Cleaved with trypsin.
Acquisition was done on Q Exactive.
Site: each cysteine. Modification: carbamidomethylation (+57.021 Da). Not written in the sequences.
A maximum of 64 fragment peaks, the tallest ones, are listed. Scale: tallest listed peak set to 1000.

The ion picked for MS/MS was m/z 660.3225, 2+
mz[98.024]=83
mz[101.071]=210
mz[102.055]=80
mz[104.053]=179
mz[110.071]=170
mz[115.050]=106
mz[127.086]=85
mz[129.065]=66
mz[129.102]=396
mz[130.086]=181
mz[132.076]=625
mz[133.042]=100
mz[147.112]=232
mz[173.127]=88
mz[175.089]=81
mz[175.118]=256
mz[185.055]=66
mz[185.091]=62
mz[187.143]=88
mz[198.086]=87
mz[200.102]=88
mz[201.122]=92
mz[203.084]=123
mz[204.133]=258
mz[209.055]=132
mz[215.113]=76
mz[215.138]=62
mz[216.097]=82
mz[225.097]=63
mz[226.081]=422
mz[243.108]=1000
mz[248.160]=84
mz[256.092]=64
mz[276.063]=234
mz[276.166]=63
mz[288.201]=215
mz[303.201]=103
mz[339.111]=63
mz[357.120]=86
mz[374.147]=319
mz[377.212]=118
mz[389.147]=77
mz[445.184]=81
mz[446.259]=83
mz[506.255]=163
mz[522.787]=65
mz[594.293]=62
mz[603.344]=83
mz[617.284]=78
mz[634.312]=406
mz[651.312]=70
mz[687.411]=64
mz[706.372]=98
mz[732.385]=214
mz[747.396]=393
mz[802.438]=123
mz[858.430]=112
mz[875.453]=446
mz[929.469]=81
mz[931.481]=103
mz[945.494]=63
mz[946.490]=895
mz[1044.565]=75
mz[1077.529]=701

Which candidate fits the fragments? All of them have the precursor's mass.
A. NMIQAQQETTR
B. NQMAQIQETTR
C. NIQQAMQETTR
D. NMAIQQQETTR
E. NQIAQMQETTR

Candidate B. Ion matches (b and y): 5 for A, 12 for B, 5 for C, 5 for D and 7 for E.

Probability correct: 0.99
Annotated peaks: 243.11 [b2], 946.49 [y8], 1077.53 [y9], 875.45 [y7], 226.08 [b2-17], 634.31 [y5], 747.40 [y6], 374.15 [b3], 175.12 [y1], 101.07 [imm(Q)], 104.05 [imm(M)], 506.26 [y4], 203.08 [internal MA], 377.21 [y3], 858.43 [y7-17], 200.10 [internal AQ], 357.12 [b3-17], 445.18 [b4], 929.47 [y8-17], 175.09 [internal MA-28], 102.06 [imm(E)], 617.28 [y5-17], 215.11 [a2], 651.31 [parent-18(2+)], 225.10 [b2-18], 276.17 [y2], 594.29 [y10-18(2+)]